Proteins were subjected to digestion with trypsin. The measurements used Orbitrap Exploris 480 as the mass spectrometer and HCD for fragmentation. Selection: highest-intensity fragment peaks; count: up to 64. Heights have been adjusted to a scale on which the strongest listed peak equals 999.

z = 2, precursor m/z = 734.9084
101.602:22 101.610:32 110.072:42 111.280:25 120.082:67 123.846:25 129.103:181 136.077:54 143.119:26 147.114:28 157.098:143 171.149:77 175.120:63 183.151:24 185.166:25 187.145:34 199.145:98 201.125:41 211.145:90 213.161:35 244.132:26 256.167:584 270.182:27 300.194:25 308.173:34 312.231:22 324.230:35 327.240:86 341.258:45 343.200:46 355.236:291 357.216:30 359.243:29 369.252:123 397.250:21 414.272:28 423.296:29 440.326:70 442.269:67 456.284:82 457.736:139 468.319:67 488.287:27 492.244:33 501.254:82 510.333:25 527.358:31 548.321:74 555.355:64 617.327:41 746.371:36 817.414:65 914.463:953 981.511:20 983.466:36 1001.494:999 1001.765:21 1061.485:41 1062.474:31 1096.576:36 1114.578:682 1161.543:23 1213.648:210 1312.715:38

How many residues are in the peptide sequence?
A total of 14 residues.

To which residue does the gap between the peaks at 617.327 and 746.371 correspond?
The step is 129.044; glutamate (E) has residue mass 129.043 and matches it.

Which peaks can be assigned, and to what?
m/z 175.120: y1 +R
m/z 359.243: y3 +LA
m/z 488.287: y4 +E
m/z 617.327: y5 +E
m/z 746.371: y6 +E
m/z 817.414: y7 +A
m/z 914.463: y8 +P
m/z 457.736: y8^2
m/z 1001.494: y9 +S
m/z 501.254: y9^2
m/z 1114.578: y10 +L
m/z 1213.648: y11 +V
m/z 1312.715: y12 +V
m/z 157.098: b2 +GV
m/z 256.167: b3 +V
m/z 355.236: b4 +V
m/z 468.319: b5 +L
m/z 555.355: b6 +S
m/z 492.244: y9-H2O^2
m/z 1096.576: y10-H2O
m/z 129.103: a2
m/z 327.240: a4
m/z 440.326: a5
m/z 527.358: a6
m/z 171.149: int. VV-CO
m/z 185.166: int. VL-CO
m/z 199.145: int. VV
m/z 201.125: int. LS
m/z 213.161: int. VL
m/z 300.194: int. VLS
m/z 312.231: int. VVL

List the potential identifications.
  GVVVLSPAEEELAR	99%

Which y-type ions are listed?
y1, y3, y4, y5, y6, y7, y8, y9, y10, y11 and y12.

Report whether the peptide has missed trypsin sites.
None were missed.